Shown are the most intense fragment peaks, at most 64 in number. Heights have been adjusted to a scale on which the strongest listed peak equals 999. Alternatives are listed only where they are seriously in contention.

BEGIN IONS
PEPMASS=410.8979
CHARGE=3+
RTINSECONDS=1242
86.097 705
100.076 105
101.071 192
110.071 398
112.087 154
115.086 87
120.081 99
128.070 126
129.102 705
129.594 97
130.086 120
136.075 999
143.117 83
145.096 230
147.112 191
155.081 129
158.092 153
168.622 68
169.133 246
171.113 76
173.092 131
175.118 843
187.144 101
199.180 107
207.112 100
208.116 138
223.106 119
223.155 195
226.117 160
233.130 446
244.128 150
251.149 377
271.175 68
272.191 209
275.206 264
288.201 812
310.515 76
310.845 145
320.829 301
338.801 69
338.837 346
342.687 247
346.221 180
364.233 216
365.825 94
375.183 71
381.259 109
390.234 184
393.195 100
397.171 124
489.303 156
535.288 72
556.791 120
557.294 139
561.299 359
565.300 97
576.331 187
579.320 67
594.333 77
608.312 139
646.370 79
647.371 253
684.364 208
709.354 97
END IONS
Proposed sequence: HLIQSYVDKK - 99%
Modified residues: none
Mass error: -4.0 ppm
Explained intensity: 37%
Bond coverage: 7 of 9
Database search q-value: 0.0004
Organism: Nitrospira moscoviensis
Measured neutral mass: 1229.672 Da
Order not fixed by the main ion series: H1-L2, Q4-S5
Fragment assignments:
mz,ion
147.112,y1 +K
275.206,y2 +K
390.234,y3 +D
489.303,y4 +V
251.149,b2 +HL
364.233,b3 +I
579.320,b5 +QS
129.102,y1-18
130.086,y1-17
129.594,y2-17(2+)
346.221,b3-18
223.155,a2
86.097,imm. L/I
101.071,imm. Q
110.071,imm. H
136.075,imm. Y

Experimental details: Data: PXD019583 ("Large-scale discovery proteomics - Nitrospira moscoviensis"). The sample comes from Nitrospira moscoviensis. Sample details: run type: fraction series; strain: M-1; genome: NZ_CP011801.1; material: cells; medium: NOB mineral salts medium with nitrite; setting: membrane bioreactor, steady state; extract: soluble protein fraction, high pH reversed-phase fractionated; fraction: high pH fraction 3. The enzyme used for digestion was trypsin. The instrument used was Q Exactive.